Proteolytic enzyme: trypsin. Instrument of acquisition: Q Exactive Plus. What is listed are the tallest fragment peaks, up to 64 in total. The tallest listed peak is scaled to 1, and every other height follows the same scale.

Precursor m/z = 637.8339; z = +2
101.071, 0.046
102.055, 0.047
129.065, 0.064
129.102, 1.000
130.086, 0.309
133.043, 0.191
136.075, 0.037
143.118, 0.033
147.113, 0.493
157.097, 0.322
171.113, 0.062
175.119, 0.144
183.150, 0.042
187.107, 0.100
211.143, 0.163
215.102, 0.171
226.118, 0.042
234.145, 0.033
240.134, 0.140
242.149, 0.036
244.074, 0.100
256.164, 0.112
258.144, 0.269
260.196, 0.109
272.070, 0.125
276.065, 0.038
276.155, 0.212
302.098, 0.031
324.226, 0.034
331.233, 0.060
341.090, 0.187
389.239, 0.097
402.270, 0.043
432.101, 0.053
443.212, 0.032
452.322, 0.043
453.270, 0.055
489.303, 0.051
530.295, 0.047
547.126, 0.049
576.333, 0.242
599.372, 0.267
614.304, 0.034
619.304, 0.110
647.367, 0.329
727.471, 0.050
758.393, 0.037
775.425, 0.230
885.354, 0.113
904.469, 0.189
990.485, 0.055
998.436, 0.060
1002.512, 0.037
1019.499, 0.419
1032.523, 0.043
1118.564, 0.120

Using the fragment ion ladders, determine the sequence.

Precursor m/z = 637.8339, charge = 2+, neutral mass = 1273.653 Da.

y series (read from the C-terminus; start 19.018, water plus a proton):
y1 147.113: +128.095 = K
y2 260.196: +113.083 = L/I
y3 331.233: +71.037 = A
y4 402.270: +71.037 = A
y5 489.303: +87.033 = S
y6 576.333: +87.030 = S
y7 647.367: +71.034 = A
y8 775.425: +128.058 = Q
y9 904.469: +129.044 = E
y10 1019.499: +115.030 = D
y11 1118.564: +99.065 = V
Step from the last y ion to MH+: 156.10 = maybe R, or G + V; order not shown

b series, read from the N-terminus, beginning at a proton (1.007):
b ion 157.097: +156.090 = maybe R, or G + V; order not shown
b ion 256.164: +99.067 = V

That gives <gap 156.090>VDEQASSAALK; these steps do not settle the rest. L is written for L/I.

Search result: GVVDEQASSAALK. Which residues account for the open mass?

The gap of 156.090 is GV, calculated 156.090.
Whole peptide: calculated 1273.651 Da, measured 1273.653.

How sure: 99%
Assignments: 101.071 [imm. Q], 102.055 [imm. E], 129.102 [a2], 130.086 [y1-NH3], 147.113 [y1], 157.097 [b2], 187.107 [int VD-CO], 215.102 [int VD], 256.164 [b3], 260.196 [y2], 331.233 [y3], 402.270 [y4], 443.212 [int VVDE], 489.303 [y5], 576.333 [y6], 647.367 [y7], 775.425 [y8], 904.469 [y9], 998.436 [b11-NH3], 1019.499 [y10], 1118.564 [y11]